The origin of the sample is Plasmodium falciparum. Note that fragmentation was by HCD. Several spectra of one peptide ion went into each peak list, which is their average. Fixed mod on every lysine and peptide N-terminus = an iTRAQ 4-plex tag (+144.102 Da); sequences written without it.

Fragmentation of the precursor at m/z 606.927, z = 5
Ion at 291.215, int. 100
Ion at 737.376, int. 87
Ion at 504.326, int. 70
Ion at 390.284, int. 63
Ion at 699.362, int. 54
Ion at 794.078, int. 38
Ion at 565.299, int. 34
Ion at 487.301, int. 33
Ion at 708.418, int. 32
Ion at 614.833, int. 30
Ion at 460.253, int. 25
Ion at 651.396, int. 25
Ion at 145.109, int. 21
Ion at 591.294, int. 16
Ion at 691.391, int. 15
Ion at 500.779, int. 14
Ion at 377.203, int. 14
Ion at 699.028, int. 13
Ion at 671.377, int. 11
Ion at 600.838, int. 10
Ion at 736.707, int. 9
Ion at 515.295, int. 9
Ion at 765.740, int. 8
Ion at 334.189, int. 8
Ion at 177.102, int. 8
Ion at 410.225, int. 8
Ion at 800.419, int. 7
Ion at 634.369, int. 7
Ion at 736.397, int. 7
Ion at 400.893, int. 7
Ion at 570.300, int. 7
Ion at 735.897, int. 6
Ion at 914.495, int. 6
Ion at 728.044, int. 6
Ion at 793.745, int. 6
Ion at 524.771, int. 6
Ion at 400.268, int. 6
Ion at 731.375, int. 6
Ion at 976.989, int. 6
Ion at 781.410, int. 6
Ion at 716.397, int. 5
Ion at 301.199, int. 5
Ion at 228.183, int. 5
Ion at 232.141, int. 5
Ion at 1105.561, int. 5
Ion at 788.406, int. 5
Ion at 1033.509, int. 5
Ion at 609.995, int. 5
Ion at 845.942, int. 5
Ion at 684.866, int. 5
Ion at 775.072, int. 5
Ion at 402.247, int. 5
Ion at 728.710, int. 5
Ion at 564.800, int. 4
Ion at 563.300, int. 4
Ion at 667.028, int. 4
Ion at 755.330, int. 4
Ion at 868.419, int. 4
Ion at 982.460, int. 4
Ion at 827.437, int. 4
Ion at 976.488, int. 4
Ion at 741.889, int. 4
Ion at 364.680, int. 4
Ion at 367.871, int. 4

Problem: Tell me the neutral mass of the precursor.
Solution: It is 3029.599 Da, since (m/z − 1.00728) × 5 gives that value.

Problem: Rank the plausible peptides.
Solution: SVEMHKEVLEEARPGDNIGFNVK
Posterior probability: 99%

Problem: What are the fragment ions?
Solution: 145.109 [whole tag] | 232.141 [b1] | 291.215 [y1] | 334.189 [b6+++] | 364.680 [b5++] | 377.203 [b7+++] | 390.284 [y2] | 402.247 [int(KE)] | 410.225 [b8+++] | 460.253 [b3] | 487.301 [y3-NH3] | 500.779 [b6++] | 504.326 [y3] | 563.300 [a4] | 565.299 [b7++] | 591.294 [b4] | 614.833 [b8++] | 634.369 [y4-NH3] | 651.396 [y4] | 671.377 [b9++] | 691.391 [y5-NH3] | 699.362 [b16+++] | 708.418 [y5] | 716.397 [y12++] | 735.897 [b10++] | 736.397 [b10++ M+1] | 737.376 [b17+++] | 775.072 [b18+++] | 794.078 [b19+++] | 800.419 [b11++] | 1105.561 [b17++]

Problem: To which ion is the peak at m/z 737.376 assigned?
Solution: m/z 737.376: b17+++, the first 17 residues (SVEMHKEVLEEARPGDN), charge 3+.

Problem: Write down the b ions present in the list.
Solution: b1, b3, b4, b5, b6, b7, b8, b9, b10, b11, b16, b17, b18 and b19.